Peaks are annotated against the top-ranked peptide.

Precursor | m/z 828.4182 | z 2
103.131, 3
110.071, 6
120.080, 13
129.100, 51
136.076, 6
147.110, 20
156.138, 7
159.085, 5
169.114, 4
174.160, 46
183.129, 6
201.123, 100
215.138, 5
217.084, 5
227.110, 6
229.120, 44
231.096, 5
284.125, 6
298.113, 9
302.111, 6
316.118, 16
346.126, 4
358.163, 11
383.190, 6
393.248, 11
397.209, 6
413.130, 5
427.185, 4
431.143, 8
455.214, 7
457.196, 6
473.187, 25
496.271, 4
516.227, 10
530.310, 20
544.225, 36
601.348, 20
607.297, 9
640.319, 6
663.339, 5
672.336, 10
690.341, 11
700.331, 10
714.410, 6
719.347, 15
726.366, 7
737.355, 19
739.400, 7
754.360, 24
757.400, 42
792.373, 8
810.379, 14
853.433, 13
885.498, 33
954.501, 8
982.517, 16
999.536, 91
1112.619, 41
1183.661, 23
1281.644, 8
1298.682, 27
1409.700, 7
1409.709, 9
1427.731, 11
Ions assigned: y(3) = 393.25, y(4) = 530.31, y(5) = 601.35, y(8) = 885.50, y(9) = 999.54, y(10) = 1112.62, y(11) = 1183.66, y(12) = 1298.68, y(13) = 1427.73, b(2) = 229.12, b(3) = 358.16, b(4) = 473.19, b(5) = 544.23, y(9)-NH3 = 982.52, y(12)-NH3 = 1281.64, y(13)-H2O = 1409.71, b(8)-H2O = 810.38, a(2) = 201.12, imm(H) = 110.07, imm(F) = 120.08
Best hit: DIEDAINGNIAHFVK, probability 90%
Modified residues: none
Elemental formula: C73H114N20O24
Calculated monoisotopic mass: 1654.8315 Da
Precursor mass error: -5.8 ppm
Explained intensity: 54%
Backbone bonds with an ion: 9 of 14
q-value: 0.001
Precursor neutral mass: 1654.822 Da
Order not fixed by the main ion series: D1-I2, G8-I10, F13-K15

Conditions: The sample was digested using trypsin.